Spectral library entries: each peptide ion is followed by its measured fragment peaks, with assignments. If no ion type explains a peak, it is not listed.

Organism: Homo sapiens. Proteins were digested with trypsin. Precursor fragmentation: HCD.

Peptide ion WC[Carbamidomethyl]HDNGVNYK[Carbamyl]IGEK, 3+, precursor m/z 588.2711
129.102 (62) <y(1)-18>
130.086 (16) <y(1)-17>
133.043 (34) <immonium C(cam)>
136.076 (64) <immonium Y>
147.113 (23) <y(1)>
159.092 (68) <immonium W>
333.177 (77) <y(3)>
377.126 (23) <b(6)-17^2>
446.262 (96) <y(4)>
600.335 (16) <y(5)-17>
617.359 (21) <y(5)>
770.263 (97) <b(6)>
780.418 (21) <y(6)>
869.332 (16) <b(7)>
877.433 (40) <y(7)-17>
894.467 (100) <y(7)>
Confidence: good, 90%

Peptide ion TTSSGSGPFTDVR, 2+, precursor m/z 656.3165
175.073 (8) <int. SS>
175.108 (71) <a(2)>
175.120 (9) <y(1)>
185.093 (36) <b(2)-18>
203.103 (67) <b(2)>
272.125 (33) <b(3)-18>
274.188 (85) <y(2)>
359.158 (12) <b(4)-18>
367.696 (9) <y(6)^2>
389.216 (11) <y(3)>
490.265 (14) <y(4)>
546.262 (11) <y(11)-18^2>
637.327 (6) <y(5)>
734.383 (55) <y(6)>
791.404 (70) <y(7)>
878.438 (43) <y(8)>
935.460 (69) <y(9)>
1022.493 (56) <y(10)>
1091.518 (7) <y(11)-18>
1109.526 (100) <y(11)>
Confidence: firm, 99%